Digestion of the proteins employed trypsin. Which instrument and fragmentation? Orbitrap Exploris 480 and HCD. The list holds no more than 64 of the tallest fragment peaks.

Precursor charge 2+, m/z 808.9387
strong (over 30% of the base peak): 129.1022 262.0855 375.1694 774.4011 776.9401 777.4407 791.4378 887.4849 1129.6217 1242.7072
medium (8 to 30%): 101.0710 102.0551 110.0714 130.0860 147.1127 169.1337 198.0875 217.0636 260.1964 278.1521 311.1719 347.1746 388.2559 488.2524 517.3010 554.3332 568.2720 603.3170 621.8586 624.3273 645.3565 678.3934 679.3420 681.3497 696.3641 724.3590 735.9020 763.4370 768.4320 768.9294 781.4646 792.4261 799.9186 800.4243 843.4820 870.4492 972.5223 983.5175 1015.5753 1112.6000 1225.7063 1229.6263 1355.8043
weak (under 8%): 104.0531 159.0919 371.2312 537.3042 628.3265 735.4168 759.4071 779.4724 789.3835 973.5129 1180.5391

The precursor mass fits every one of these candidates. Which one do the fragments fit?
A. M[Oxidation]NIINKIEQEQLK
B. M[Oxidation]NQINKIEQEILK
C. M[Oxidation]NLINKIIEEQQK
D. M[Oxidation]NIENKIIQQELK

A
b and y ions with a match: 21 for A, 7 for B, 14 for C and 13 for D.

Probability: 0.99
Fragment assignments: {"101.07": "imm Q", "102.06": "imm E", "104.05": "imm M", "129.10": "y(1)-H2O", "130.09": "y(1)-NH3", "147.11": "y(1)", "198.09": "b(2)-CH4SO", "260.20": "y(2)", "262.09": "b(2)", "311.17": "b(3)-CH4SO", "347.17": "a(3)", "371.23": "y(3)-NH3", "375.17": "b(3)", "388.26": "y(3)", "488.25": "b(4)", "517.30": "y(4)", "621.86": "y(10)(2+)", "628.33": "y(5)-NH3", "645.36": "y(5)", "678.39": "y(11)(2+)", "679.34": "b(11)(2+)", "735.42": "y(12)(2+)", "774.40": "y(6)", "776.94": "p-CH4SO(2+)", "777.44": "p-CH4SO(2+) isotope", "779.47": "b(7)-CH4SO", "800.42": "p-NH3(2+)", "843.48": "b(7)", "870.45": "y(7)-NH3", "887.48": "y(7)", "972.52": "b(8)", "1015.58": "y(8)", "1112.60": "y(9)-NH3", "1129.62": "y(9)", "1229.63": "b(10)", "1242.71": "y(10)", "1355.80": "y(11)"}